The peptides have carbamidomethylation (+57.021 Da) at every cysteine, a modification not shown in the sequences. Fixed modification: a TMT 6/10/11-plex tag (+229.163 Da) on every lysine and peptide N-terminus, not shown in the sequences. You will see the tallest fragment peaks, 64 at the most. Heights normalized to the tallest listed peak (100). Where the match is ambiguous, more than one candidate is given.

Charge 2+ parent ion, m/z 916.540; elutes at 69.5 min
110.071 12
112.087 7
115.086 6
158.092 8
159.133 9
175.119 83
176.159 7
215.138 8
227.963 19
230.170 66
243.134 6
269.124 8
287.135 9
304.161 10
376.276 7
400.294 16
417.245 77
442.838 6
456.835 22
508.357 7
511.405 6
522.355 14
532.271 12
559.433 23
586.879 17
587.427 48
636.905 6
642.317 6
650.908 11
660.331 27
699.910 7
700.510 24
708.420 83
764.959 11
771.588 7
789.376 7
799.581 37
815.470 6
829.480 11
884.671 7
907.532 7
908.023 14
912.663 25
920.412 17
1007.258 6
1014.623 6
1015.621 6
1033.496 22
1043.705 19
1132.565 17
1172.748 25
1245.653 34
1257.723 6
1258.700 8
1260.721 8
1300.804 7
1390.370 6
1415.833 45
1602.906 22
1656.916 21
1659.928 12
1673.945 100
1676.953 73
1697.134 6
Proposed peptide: KLVLMEQDLER
Conf.: very strong
PTMs: only the fixed ones; Molecular formula: C75[13C]8H144N18[15N]2O23S; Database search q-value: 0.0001; Residues whose order the peaks leave open: none
Annotation: 708.42: b_8++; 175.12: y_1; 417.25: y_3; 230.17: tag ion; 587.43: b_1; 1415.83: b_8; 799.58: b_3; 1245.65: y_10; 660.33: y_5; 1172.75: b_6; 912.66: b_4; 700.51: b_2; 559.43: a_1; 1033.50: y_8; 1043.71: b_5; 920.41: y_7; 586.88: b_6++; 1132.57: y_9; 522.36: b_5++; 908.02: precursor-NH3++; 532.27: y_4; 829.48: b_10++; 764.96: b_9++; 650.91: b_7++; 304.16: y_2; 287.14: y_2-NH3; 158.09: y_1-NH3; 215.14: int(LE-CO); 1300.80: b_7; 771.59: a_3; 884.67: a_4; 789.38: y_6; 112.09: Imm-R-NH3; 699.91: b_8-NH3++; 907.53: precursor-H2O++; 642.32: y_5-H2O; 243.13: int(LE)

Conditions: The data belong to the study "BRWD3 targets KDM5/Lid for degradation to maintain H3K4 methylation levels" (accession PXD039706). Species: Drosophila melanogaster. Sample details: material: embryos; time: 18-24 h after egg laying; extract: anti-HA immunoprecipitation; mixed conditions: BRWD3-HA IP and Oregon-R control IP, 3 replicates each. Digestion was done with trypsin. Spectra were recorded on Orbitrap Fusion using HCD fragmentation.